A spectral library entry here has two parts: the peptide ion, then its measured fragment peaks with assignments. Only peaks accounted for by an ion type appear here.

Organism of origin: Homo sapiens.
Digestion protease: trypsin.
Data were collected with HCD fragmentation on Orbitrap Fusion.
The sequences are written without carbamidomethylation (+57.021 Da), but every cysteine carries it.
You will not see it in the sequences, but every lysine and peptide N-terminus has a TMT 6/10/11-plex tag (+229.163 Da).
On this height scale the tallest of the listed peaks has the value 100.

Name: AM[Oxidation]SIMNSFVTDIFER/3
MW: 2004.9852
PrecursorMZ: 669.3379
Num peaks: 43
104.053 15 imm(M)
120.081 60 imm(F)
173.128 4 int SI-28
175.119 22 y1
184.071 6 int NS-18
201.123 6 int SI
202.082 8 int NS
230.171 10 cleaved tag
246.091 9 int MN
277.118 4 int FE
287.135 5 y2-17
390.203 5 int IFE
434.203 7 y3-17
448.245 9 b2
451.230 14 y3
471.277 5 b3-64
517.261 9 b3-18
535.275 36 b3
564.314 48 y4
584.360 12 b4-64
620.363 15 a4
630.349 5 b4-18
648.360 69 b4
679.342 28 y5
715.399 9 b5-64
779.400 41 b5
780.390 100 y6
829.439 8 b6-64
879.458 84 y7
893.447 14 b6
916.471 6 b7-64
952.476 5 a7
962.462 21 b7-18
980.475 23 b7
1026.527 27 y8
1110.521 6 b8-17
1113.559 19 y9
1127.543 10 b8
1209.580 5 b9-17
1210.576 5 y10-17
1227.599 17 y10
1358.644 4 y11
1359.642 5 y11 isotope
Confidence: high, 99%

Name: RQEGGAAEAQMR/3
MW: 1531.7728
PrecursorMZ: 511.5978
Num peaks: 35
101.071 17 imm(Q)
102.055 28 imm(E)
104.052 12 imm(M)
112.087 13 imm(R-17)
158.092 31 y1-17
175.119 100 y1
230.170 27 cleaved tag
289.132 25 y2-17
306.158 16 y2
313.677 12 b3-17^2+
322.190 29 b3^2+
342.187 17 b4-17^2+
370.698 11 b5-17^2+
379.211 16 b5^2+
406.215 11 b6-17^2+
414.729 25 b6^2+
434.218 22 y3
450.249 50 b7^2+
497.304 21 b2-17
505.255 95 y4
514.769 100 b8^2+
550.288 68 b9^2+
614.318 92 b10^2+
634.297 80 y5
679.841 27 b11^2+
683.367 14 b4-17
705.334 69 y6
740.392 60 b5-17
776.371 20 y7
811.426 35 b6-17
833.397 27 y8
882.462 11 b7-17
890.414 49 y9
1019.460 10 y10
1099.569 13 b9
Confidence: high, 99%

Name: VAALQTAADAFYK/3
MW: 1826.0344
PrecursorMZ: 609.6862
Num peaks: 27
101.071 6 imm(Q)
120.081 23 imm(F)
136.076 6 imm(Y)
173.092 9 int TA
187.071 5 int AD
230.170 15 cleaved tag
258.109 12 int AAD
329.237 5 b1
359.155 12 int TAAD
376.275 71 y1
400.275 8 b2
471.313 56 b3
539.339 100 y2
584.397 76 b4
684.461 5 a5
686.408 79 y3
712.456 60 b5
757.444 33 y4
795.492 15 b6-18
813.504 18 b6
872.472 37 y5
884.540 9 b7
943.509 34 y6
1014.544 7 y7
1070.606 10 b9
1115.592 5 y8
1141.640 8 b10
Confidence: high, 99%

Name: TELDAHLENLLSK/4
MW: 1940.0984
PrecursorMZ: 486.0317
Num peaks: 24
110.071 16 imm(H)
209.103 2 int AH
230.170 9 cleaved tag
232.157 2 y2^2+
243.134 2 int EL
357.177 3 int LEN
376.275 24 y1
445.297 2 y2-18
448.737 33 b6^2+
460.260 4 b2
463.307 100 y2
505.279 13 b7^2+
558.379 4 y3-18
569.801 28 b8^2+
573.345 2 b3
576.392 9 y3
617.818 3 b9-18^2+
618.312 4 b9-17^2+
626.822 60 b9^2+
683.364 16 b10^2+
683.866 16 b10^2+ isotope
688.371 18 b4
759.409 23 b5
896.467 8 b6
Confidence: high, 99%

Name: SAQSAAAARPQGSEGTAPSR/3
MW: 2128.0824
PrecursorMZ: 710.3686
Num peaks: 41
175.119 33 y1
230.170 30 cleaved tag
245.125 8 y2-17
317.202 22 b1
342.177 45 y3-17
359.203 16 y3
388.239 14 b2
430.240 6 y4
516.298 19 b3
522.294 44 b9^2+
543.763 22 y11^2+
588.312 32 y6
603.333 16 b4
634.851 7 b11^2+
674.368 27 b5
692.850 7 y14^2+
698.363 8 b13-17^2+
704.366 59 precursor-18^3+
717.349 7 y7
728.367 8 y15^2+
745.406 32 b6
763.887 10 y16^2+
771.399 36 b14^2+
799.910 10 b15^2+
804.385 7 y8
807.406 21 y17^2+
816.442 21 b7
841.425 9 b16-18^2+
841.928 13 b16-17^2+
850.433 48 b16^2+
861.409 24 y9
871.436 22 y18^2+
876.943 7 b17-18^2+
885.951 74 b17^2+
887.469 20 b8
906.954 36 y19^2+
977.988 32 b19^2+
1026.555 31 b9-17
1068.503 7 y11-18
1069.510 7 y11-18 isotope
1086.518 100 y11
Confidence: high, 99%